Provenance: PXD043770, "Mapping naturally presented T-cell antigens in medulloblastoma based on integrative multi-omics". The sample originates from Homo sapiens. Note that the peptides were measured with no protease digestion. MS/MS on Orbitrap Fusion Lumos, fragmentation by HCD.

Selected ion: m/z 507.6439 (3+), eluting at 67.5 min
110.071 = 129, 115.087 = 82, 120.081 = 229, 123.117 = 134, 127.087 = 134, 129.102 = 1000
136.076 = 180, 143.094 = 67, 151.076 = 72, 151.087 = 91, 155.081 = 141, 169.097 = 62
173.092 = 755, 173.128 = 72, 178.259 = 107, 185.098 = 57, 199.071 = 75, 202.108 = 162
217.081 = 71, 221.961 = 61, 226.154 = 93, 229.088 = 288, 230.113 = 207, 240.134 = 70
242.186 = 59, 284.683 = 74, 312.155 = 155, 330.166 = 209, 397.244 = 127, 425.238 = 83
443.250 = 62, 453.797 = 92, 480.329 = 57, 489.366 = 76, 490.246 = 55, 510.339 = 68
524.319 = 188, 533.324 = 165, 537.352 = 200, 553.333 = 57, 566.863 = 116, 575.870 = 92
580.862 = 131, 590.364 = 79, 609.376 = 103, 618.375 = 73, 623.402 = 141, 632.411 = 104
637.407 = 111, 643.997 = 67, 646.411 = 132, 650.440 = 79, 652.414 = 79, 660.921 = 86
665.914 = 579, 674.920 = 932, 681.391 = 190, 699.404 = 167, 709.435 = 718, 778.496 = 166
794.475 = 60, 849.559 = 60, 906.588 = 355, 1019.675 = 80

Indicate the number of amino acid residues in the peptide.
The peptide is 14 residues long.

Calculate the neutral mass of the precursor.
Neutral mass: 1519.910 Da; formula: (m/z − 1.00728) × 3.

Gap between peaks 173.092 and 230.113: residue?
The gap is 57.021, which matches glycine (G), residue mass 57.021.

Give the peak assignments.
m/z 155.081: y2-H2O
m/z 173.092: y2
m/z 199.071: b2-H2O
m/z 217.081: b2
m/z 230.113: y3
m/z 242.186: int(IK)
m/z 312.155: b3-H2O
m/z 330.166: b3
m/z 425.238: b4-H2O
m/z 443.250: b4
m/z 480.329: int(IPRI)
m/z 524.319: b9-H2O++
m/z 533.324: b9++
m/z 537.352: int(PRILG)
m/z 553.333: b5-H2O
m/z 580.862: b10-H2O++
m/z 637.407: b11-H2O++
m/z 646.411: b11++
m/z 665.914: b12-H2O++
m/z 674.920: b12++
m/z 681.391: b6-H2O
m/z 699.404: b6
m/z 709.435: y7
m/z 794.475: b7-H2O

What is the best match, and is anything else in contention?
- ESLIKQIPRILGPG (0.99)

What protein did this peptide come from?
Large ribosomal subunit protein uL1 (RPL10A, P62906), residues 114 to 127.

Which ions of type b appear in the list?
b2, b3, b4, b6, b9, b11 and b12.